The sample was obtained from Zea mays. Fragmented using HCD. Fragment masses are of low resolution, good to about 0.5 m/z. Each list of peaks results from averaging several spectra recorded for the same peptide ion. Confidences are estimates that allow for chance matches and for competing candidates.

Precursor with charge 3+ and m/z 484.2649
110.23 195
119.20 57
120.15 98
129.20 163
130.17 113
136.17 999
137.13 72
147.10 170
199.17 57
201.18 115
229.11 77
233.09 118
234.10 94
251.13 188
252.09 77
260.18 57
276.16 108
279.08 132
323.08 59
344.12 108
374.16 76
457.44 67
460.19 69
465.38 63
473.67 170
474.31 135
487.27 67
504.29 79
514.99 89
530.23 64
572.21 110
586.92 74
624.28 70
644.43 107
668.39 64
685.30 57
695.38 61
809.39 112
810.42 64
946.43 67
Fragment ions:
m/z 110.23: immonium H
m/z 129.20: y1-H2O
m/z 136.17: immonium Y
m/z 147.10: y1
m/z 251.13: a2
m/z 260.18: y2
m/z 279.08: b2
m/z 473.67: y8²⁺ or b8-H2O²⁺
m/z 586.92: y10²⁺
m/z 695.38: y6
m/z 809.39: y7
m/z 810.42: y7 M+1
ID: YDLLHNAHLNLK 0.99
Mods: none
Share of listed intensity explained: 51%